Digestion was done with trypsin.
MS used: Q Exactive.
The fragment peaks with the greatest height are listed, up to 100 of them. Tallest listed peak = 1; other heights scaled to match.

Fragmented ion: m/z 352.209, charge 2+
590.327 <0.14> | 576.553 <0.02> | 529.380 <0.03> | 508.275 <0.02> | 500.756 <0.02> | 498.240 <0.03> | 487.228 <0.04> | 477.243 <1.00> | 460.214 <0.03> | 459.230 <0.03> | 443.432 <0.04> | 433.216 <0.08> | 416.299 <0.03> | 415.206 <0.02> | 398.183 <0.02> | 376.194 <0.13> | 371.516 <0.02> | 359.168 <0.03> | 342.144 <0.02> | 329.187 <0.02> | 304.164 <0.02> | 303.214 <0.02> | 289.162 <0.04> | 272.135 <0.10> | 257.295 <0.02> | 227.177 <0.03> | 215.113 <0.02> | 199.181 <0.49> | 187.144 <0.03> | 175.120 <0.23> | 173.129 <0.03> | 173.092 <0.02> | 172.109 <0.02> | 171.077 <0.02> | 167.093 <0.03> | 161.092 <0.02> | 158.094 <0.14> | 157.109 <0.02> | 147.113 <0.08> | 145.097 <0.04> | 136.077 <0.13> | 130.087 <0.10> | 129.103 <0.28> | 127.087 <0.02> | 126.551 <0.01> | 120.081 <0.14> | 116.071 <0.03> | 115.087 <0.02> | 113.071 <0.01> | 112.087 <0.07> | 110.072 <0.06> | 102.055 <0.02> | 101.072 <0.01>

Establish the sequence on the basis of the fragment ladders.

Neutral precursor mass: 702.403 Da, from m/z 352.209 at charge 2+.

y ladder (C-terminus first), start = water + proton (19.018):
y1 175.120: +156.102 = R
y? 289.162: +114.042 = a gap consistent with N, or G + G
y? 376.194: +87.032 = S
y? 477.243: +101.049 = T
y? 590.327: +113.084 = L/I
Going from the last y ion to the whole peptide (MH+): 113.08 = L/I

These singly charged ions give only part of the sequence: LLTS{114.042}R. I and L are not distinguished.

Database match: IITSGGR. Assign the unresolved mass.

114.042 Da is GG, whose residues add up to 114.043.
Its calculated mass is 702.402 Da, and the precursor gives 702.403.

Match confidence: 98%
Fragment annotation: 477.24 is y5, 199.18 is a2, 175.12 is y1, 158.09 is y1-17, 590.33 is y6, 376.19 is y4, 272.14 is y3-17, 112.09 is immonium R-17, 289.16 is y3, 227.18 is b2, 459.23 is y5-18, 460.21 is y5-17, 359.17 is y4-17, 215.11 is y2-17, 157.11 is y1-18